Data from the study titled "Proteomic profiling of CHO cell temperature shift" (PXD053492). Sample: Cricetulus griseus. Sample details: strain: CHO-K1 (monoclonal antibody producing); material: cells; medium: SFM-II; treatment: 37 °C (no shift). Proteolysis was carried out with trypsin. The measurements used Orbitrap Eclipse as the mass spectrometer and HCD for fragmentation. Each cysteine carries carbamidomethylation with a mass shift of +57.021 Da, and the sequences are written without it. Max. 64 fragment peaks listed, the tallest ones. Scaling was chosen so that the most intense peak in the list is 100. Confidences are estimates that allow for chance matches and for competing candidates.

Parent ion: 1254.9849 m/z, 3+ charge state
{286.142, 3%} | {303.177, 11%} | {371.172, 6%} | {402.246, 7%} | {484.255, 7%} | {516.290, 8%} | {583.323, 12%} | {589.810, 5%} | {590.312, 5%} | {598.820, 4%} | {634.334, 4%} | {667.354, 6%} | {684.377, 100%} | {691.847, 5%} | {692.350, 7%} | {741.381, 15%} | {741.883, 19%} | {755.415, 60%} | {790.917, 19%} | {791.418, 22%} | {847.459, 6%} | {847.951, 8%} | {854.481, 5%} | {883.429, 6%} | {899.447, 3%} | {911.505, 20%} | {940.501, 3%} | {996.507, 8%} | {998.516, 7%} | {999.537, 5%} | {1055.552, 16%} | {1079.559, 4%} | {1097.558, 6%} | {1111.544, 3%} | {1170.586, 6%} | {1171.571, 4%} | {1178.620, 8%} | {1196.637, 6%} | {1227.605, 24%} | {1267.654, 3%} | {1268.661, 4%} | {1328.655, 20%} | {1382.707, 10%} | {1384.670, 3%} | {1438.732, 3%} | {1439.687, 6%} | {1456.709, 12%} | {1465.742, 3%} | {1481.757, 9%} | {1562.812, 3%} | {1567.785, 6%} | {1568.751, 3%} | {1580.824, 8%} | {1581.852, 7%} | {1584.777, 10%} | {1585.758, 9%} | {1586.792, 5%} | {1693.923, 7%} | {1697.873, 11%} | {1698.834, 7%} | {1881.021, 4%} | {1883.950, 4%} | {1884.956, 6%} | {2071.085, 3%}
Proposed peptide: SPWLVGNELTVADVVLWSVLQQTGDGSGVAPANVQR (99%)
PTMs: none
Theoretical neutral mass: 3761.9377 Da
Explained intensity: 68%
Cleavages seen: 27 of 35
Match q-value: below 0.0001
Species: Cricetulus griseus
Neutral mass: 3761.933 Da
Order not fixed by the main ion series: S1-W3, G6-E8, S18-V19, G26-S27, P31-A32, Q35-R36
Assignments:
303.18 → y2
371.17 → b3
402.25 → y3
484.26 → b4
516.29 → y4
583.32 → b5
667.35 → y6-NH3
684.38 → y6
755.42 → y7
854.48 → y8
883.43 → b8
911.51 → y9
996.51 → b9
1055.55 → y11
1079.56 → b10-H2O
1097.56 → b10
1170.59 → y12
1178.62 → b11-H2O
1196.64 → b11
1227.61 → y13
1267.65 → b12
1268.66 → b12 iso1
1328.66 → y14
1382.71 → b13
1439.69 → y15-NH3
1456.71 → y15
1481.76 → b14
1562.81 → b15-H2O
1580.82 → b15
1584.78 → y16
1693.92 → b16
1697.87 → y17
1883.95 → y19
1884.96 → y19 iso1